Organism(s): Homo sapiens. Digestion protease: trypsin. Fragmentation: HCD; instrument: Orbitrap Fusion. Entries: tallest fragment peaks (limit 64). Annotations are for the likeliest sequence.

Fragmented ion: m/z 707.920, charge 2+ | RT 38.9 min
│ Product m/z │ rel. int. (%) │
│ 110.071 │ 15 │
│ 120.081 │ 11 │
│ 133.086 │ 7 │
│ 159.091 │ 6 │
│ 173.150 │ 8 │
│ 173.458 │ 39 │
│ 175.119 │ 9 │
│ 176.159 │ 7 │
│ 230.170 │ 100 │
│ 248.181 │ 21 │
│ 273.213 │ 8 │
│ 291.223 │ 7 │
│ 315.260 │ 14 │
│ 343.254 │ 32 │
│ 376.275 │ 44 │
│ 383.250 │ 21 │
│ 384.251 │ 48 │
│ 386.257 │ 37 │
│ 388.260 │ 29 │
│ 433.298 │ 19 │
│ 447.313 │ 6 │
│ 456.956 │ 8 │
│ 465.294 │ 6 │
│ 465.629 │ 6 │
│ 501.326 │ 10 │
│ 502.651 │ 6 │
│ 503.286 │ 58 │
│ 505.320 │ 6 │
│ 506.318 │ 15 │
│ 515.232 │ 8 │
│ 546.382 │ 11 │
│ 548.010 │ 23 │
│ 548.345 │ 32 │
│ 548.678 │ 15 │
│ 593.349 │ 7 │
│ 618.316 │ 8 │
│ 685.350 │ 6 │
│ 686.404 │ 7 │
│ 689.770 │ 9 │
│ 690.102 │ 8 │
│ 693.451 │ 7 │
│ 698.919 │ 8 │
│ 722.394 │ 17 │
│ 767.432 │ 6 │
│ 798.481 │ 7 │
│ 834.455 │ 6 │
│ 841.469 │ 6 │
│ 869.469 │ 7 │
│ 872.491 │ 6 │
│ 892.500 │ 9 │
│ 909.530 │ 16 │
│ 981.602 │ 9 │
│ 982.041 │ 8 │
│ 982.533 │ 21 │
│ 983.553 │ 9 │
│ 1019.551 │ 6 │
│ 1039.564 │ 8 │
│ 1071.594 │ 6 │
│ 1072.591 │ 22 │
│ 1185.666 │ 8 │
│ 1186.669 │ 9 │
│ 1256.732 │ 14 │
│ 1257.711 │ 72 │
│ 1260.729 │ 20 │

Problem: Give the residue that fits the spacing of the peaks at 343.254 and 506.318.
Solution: The difference is 163.064, which corresponds to tyrosine (Y), residue mass 163.063.

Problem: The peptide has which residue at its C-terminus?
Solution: Residue: lysine (K).

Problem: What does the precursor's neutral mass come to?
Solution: 1413.825 Da. Working: subtract the proton mass 1.00728 from the m/z, then multiply by 2.

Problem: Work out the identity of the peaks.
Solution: 376.275 is y1+; 433.298 is y2+; 546.382 is y3+; 693.451 is y4+; 909.530 is y6+; 1072.591 is y7+; 343.254 is b1+; 506.318 is b2+; 593.349 is b3+; 722.394 is b4+; 869.469 is b5+; 1039.564 is b7+; 892.500 is y6-NH3+; 315.260 is a1+; 841.469 is a5+; 698.919 is p-H2O++; 120.081 is imm. F; 230.170 is cleaved tag

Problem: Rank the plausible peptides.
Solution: [+229.1629]-LYSEFLGK[+229.1629] [99%]

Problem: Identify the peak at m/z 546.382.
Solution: m/z 546.382: y3+, the last 3 residues (LGK), charge 1+.

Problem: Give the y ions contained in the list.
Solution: y1, y2, y3, y4, y6 and y7.

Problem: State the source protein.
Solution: Glutathione S-transferase Mu 5 (GSTM5, P46439), residues 137 to 144 (not unique: other genes encoding it, 1).

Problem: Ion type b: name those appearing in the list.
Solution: b1, b2, b3, b4, b5 and b7.